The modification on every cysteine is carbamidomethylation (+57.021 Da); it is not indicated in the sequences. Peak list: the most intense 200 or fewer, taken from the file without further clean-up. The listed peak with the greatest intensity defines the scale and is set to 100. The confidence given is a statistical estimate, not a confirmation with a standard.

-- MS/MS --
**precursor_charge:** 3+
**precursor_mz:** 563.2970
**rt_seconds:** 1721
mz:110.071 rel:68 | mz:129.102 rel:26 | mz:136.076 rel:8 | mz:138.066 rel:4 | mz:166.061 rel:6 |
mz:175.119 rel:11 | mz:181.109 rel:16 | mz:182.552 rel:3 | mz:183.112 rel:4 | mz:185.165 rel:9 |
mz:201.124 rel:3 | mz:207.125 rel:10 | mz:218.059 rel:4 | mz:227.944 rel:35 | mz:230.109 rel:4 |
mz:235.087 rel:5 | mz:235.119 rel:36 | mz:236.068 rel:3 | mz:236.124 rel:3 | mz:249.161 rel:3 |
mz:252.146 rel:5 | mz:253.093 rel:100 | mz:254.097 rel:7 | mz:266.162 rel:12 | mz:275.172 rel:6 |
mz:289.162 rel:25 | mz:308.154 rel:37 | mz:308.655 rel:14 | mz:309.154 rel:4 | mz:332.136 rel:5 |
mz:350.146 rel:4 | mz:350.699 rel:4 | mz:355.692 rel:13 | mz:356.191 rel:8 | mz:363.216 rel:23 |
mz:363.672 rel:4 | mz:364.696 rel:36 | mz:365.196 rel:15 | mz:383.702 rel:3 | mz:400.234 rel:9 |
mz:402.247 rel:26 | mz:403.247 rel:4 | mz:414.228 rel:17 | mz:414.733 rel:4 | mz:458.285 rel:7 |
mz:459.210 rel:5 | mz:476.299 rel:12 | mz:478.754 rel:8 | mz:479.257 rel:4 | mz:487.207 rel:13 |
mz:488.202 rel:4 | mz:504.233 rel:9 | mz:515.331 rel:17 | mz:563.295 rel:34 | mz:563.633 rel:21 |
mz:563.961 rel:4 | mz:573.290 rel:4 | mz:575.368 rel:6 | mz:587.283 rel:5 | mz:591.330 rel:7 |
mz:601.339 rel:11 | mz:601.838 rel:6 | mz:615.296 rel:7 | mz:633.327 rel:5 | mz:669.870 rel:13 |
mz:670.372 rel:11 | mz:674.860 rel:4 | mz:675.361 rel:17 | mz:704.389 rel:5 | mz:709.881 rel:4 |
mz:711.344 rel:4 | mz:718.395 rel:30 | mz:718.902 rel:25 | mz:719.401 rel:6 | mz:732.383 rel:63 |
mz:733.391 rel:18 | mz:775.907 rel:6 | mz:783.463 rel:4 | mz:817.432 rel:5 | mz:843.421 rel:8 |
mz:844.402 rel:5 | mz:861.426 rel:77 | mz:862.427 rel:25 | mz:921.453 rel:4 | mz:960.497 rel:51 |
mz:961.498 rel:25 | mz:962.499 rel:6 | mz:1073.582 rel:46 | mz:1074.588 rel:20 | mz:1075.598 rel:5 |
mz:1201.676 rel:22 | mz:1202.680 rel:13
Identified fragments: 110.071: Imm-H; 175.119: y1; 207.125: int(PH-CO); 218.059: int(GC); 235.119: int(PH); 236.124: int(PH) isotope; 253.093: b2; 254.097: b2 isotope; 266.162: int(HK); 289.162: y3; 308.154: b5 2+; 308.655: b5 2+ isotope; 309.154: b5 2+ 2nd isotope; 332.136: b3-H2O; 350.146: b3; 355.692: b6-H2O 2+; 356.191: b6-H2O 2+ isotope; 363.216: int(PHK); 364.696: b6 2+; 365.196: b6 2+ isotope; 402.247: y4; 403.247: y4 isotope; 414.228: b7 2+; 414.733: b7 2+ isotope; 459.210: a4; 476.299: int(PHKL); 478.754: b8 2+; 479.257: b8 2+ isotope; 487.207: b4; 515.331: y5; 563.295: precursor 3+; 563.633: precursor 3+ isotope; 575.368: int(PHKLV); 587.283: b10 2+; 601.339: y11 2+; 601.838: y11 2+ isotope; 615.296: b5; 669.870: y12 2+; 670.372: y12 2+ isotope; 675.361: y6; 709.881: y13-NH3 2+; 718.395: y13 2+; 718.902: y13 2+ isotope; 719.401: y13 2+ 2nd isotope; 732.383: y7; 733.391: y7 isotope; 775.907: y14 2+; 843.421: y8-H2O; 844.402: y8-NH3; 861.426: y8; 862.427: y8 isotope; 960.497: y9; 961.498: y9 isotope; 962.499: y9 2nd isotope; 1073.582: y10; 1074.588: y10 isotope; 1075.598: y10 2nd isotope; 1201.676: y11; 1202.680: y11 isotope
Proposed sequence: HDPHKLVEGCLIGGR
Posterior probability: 99%
Molecular formula: C72H118N24O21S
Calculated mass: 1686.8624 Da
Precursor mass error: +4.0 ppm
Intensity explained: 83%
Protein match: NADH dehydrogenase [ubiquinone] flavoprotein 1, mitochondrial (Ndufv1, G5BTW5)
Location: 134-148
Protein's organism: Heterocephalus glaber

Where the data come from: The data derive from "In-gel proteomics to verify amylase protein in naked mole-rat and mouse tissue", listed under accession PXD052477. Species in the dataset: Mus musculus and Heterocephalus glaber. Conditions of this sample: extract: in-gel tryptic digest. Digestion enzyme: trypsin. Note that the data were acquired on Orbitrap Exploris 480 with HCD fragmentation.